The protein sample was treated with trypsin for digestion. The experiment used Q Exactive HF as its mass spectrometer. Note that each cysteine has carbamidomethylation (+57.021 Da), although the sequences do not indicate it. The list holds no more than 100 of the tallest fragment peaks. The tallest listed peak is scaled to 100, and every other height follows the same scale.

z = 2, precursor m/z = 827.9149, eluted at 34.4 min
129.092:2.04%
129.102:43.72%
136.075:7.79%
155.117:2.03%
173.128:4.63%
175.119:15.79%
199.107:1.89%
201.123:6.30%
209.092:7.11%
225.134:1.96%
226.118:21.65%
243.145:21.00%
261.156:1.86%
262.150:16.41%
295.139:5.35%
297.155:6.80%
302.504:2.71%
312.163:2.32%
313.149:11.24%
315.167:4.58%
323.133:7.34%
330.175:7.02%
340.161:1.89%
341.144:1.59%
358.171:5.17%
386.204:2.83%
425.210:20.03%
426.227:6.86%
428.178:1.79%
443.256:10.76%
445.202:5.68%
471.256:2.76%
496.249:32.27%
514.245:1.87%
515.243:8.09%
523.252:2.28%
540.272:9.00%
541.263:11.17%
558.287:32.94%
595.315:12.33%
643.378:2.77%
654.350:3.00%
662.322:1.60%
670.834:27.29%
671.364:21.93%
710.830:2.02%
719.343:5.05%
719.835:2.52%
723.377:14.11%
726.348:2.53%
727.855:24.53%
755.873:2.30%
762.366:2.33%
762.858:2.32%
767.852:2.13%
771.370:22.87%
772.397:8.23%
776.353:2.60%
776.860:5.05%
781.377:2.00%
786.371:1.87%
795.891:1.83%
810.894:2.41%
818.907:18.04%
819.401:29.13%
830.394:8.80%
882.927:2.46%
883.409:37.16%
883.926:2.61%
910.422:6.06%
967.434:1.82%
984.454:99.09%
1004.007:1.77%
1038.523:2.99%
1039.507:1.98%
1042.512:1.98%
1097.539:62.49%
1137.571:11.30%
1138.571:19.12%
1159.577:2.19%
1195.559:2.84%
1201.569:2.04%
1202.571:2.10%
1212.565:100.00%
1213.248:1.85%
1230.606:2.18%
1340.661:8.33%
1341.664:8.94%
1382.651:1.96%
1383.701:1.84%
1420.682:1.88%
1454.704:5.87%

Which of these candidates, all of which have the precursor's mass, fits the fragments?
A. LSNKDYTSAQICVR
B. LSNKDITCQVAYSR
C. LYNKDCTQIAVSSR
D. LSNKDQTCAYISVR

B.

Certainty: 99%
Ions assigned: 136.075 -> immonium Y, 173.128 -> a2, 175.119 -> y1, 201.123 -> b2, 243.145 -> int(NK), 262.150 -> y2, 297.155 -> b3-18, 312.163 -> int(SNK-18), 315.167 -> b3, 330.175 -> int(SNK), 358.171 -> int(NKD), 425.210 -> y3, 443.256 -> b4, 445.202 -> int(SNKD), 471.256 -> int(NKDI), 496.249 -> y4, 540.272 -> b5-18, 541.263 -> b5-17, 558.287 -> b5, 595.315 -> y5, 643.378 -> a6, 654.350 -> b6-17, 662.322 -> y11-17^2, 670.834 -> y11^2, 671.364 -> b6, 719.343 -> y12-17^2, 723.377 -> y6, 727.855 -> y12^2, 762.366 -> y13-18^2, 762.858 -> y13-17^2, 771.370 -> y13^2, 818.907 -> prec-18^2, 819.401 -> prec-17^2, 883.409 -> y7, 967.434 -> y8-17, 984.454 -> y8, 1097.539 -> y9, 1159.577 -> b10, 1212.565 -> y10, 1230.606 -> b11, 1340.661 -> y11, 1341.664 -> y11 iso1, 1454.704 -> y12